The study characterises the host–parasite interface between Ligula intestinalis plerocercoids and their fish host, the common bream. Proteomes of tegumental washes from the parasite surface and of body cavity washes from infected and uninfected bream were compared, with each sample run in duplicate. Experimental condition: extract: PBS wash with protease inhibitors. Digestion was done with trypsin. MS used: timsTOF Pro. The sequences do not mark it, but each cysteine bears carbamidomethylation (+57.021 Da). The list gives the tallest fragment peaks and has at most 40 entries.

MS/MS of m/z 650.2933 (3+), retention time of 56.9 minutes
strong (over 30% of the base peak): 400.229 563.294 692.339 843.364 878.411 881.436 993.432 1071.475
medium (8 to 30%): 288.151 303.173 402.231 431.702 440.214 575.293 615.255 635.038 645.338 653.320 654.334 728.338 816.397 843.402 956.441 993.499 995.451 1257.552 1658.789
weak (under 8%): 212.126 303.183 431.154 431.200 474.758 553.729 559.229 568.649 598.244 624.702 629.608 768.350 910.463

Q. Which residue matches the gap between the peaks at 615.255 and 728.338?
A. The spacing of 113.083 matches leucine or isoleucine (L/I), whose residue mass is 113.084.

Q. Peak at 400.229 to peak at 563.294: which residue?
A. The spacing of 163.065 matches tyrosine (Y), whose residue mass is 163.063.

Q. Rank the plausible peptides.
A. THGFDGLDLDWEYPGAR
Confidence: 99%

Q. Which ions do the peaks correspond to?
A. 563.294 [y5], 692.339 [y6], 400.229 [y4], 1071.475 [b10], 878.411 [y7], 843.364 [b8], 993.432 [y8], 728.338 [b7], 615.255 [b6], 956.441 [b9], 1257.552 [b11], 303.173 [y3], 431.154 [int DWE], 431.200 [y7-NH3^2+]

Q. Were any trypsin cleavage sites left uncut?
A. No, none.

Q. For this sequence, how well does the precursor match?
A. Calculation gives m/z 650.2990, hence an error of -8.7 ppm.

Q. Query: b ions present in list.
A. b6, b7, b8, b9, b10 and b11.

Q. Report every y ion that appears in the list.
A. y3, y4, y5, y6, y7 and y8.